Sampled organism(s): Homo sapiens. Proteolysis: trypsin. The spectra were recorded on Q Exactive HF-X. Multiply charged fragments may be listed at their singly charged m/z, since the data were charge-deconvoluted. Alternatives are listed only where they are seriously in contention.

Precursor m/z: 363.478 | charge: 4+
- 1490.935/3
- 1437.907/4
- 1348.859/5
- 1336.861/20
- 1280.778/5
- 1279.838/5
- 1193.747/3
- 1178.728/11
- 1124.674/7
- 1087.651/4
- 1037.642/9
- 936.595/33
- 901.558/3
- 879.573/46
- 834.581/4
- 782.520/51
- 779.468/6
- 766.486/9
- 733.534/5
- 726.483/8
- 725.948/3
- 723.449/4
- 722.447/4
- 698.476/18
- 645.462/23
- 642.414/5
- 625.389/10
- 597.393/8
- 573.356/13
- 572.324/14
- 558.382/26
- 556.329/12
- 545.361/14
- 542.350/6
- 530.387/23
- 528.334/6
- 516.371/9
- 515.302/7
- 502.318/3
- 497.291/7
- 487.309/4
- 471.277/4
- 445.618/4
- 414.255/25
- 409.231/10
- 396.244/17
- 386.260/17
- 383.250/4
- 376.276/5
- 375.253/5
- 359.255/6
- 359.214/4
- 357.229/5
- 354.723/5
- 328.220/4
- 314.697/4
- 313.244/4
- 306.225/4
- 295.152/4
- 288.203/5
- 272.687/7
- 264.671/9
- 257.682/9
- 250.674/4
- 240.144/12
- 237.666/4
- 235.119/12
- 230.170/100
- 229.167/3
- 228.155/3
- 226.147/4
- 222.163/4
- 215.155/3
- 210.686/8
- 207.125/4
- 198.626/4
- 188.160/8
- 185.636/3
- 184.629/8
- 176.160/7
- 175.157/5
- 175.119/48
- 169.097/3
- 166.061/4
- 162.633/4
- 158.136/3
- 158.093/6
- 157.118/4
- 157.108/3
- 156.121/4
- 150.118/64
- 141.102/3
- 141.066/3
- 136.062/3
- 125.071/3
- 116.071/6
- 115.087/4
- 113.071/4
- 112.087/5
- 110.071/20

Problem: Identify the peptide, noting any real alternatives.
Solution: (tmt)-PSTGPHK(tmt)LR, probability 99%

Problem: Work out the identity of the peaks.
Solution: tag ion = 230.170, y4 = 782.520, y1 = 175.119, y5 = 879.573, y6 = 936.595, b2 = 414.255, y3 = 645.462, H immonium = 110.071, a2 = 386.260, b2-18 = 396.244, b4 = 572.324, y7 = 1037.642, b3 = 515.302, y8 = 1124.674, b3-18 = 497.291, y1-17 = 158.093, y2 = 288.203, R-17 immonium = 112.087, y4-17^2 = 383.250, a3 = 487.309, y1-18 = 157.108, precursor^2 = 725.948

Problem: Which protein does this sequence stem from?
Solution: Small ribosomal subunit protein eS4, X isoform (RPS4X, P62701), residues 31 to 39 (shared; other genes: 2).

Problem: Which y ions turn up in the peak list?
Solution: y1, y2, y3, y4, y5, y6, y7 and y8.